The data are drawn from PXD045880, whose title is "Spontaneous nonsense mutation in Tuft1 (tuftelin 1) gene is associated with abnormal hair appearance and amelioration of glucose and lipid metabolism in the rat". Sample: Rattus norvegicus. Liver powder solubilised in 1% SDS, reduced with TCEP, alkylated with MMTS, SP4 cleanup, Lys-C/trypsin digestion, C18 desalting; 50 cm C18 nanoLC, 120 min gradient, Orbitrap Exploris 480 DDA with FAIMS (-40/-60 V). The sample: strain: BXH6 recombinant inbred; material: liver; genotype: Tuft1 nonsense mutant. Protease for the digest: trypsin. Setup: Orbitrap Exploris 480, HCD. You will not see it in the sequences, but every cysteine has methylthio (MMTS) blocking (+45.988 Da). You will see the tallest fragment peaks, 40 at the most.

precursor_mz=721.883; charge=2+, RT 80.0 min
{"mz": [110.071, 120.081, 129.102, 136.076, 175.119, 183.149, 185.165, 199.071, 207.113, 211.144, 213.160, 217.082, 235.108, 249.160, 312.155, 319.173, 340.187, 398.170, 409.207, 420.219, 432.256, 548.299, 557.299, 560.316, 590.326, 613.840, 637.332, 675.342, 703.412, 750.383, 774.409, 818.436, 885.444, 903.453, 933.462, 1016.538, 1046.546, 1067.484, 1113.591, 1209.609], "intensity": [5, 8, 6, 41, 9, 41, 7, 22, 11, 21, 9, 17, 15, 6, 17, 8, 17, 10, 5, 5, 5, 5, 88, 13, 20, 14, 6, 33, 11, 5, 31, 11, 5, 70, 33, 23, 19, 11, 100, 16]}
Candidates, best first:
#1 ESLPIEVDQLSGR, almost certain
Modified residues: none
Molecular formula: C61H103N17O23
Theoretical neutral mass: 1441.7413 Da
Share of listed intensity explained: 68%
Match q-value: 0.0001
Protein: Oxidation resistance protein 1 (Oxr1, Q4V8B0)
Location: 277-289
Species: Rattus norvegicus
Residues whose order the peaks leave open: E1-S2, S11-G12
Ions assigned: 175.119: y1, 319.173: y3, 432.256: y4, 560.316: y5, 675.342: y6, 774.409: y7, 903.453: y8, 1016.538: y9, 1113.591: y10, 557.299: y10(2+), 613.840: y11(2+), 217.082: b2, 885.444: y8-18, 548.299: y10-18(2+), 199.071: b2-18, 312.155: b3-18, 409.207: b4-18, 183.149: LP-28 internal, 211.144: LP internal, 340.187: PIE internal